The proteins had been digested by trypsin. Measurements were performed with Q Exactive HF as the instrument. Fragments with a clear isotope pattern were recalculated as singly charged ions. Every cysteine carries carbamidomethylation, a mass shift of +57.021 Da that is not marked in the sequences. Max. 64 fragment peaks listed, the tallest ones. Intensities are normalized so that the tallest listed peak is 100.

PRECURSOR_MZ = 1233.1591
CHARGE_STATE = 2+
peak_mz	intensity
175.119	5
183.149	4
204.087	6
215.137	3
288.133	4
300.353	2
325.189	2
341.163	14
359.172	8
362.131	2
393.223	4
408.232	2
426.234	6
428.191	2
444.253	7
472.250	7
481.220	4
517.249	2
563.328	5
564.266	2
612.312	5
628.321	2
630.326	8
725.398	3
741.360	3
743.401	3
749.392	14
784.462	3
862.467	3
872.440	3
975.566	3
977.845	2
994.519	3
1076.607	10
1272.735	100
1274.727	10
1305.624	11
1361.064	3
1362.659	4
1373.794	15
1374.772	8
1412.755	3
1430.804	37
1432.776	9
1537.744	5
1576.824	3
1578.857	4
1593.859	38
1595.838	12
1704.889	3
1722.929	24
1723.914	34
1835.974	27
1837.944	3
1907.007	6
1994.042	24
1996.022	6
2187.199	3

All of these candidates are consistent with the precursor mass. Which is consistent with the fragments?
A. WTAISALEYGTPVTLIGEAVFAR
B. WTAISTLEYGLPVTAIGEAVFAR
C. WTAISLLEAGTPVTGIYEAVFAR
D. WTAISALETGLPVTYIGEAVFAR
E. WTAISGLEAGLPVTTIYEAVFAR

A fits best.

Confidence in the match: 99%
Explained peaks: y1 +R = 175.119, y3 +FA = 393.223, y5 +AV = 563.328, y7 +GE = 749.392, y8 +I = 862.467, y9 +L = 975.566, y10 +T = 1076.607, y12 +PV = 1272.735, y13 +T = 1373.794, y14 +G = 1430.804, y15 +Y = 1593.859, y16 +E = 1722.929, y17 +L = 1835.974, y18 +A = 1907.007, y19 +S = 1994.042, b2 +WT = 288.133, b3 +A = 359.172, b4 +I = 472.250, b6 +SA = 630.326, b7 +L = 743.401, b8 +E = 872.440, y15-17 = 1576.824, y16-18 = 1704.889, b3-18 = 341.163, b6-18 = 612.312, b7-18 = 725.398, internal-TL = 215.137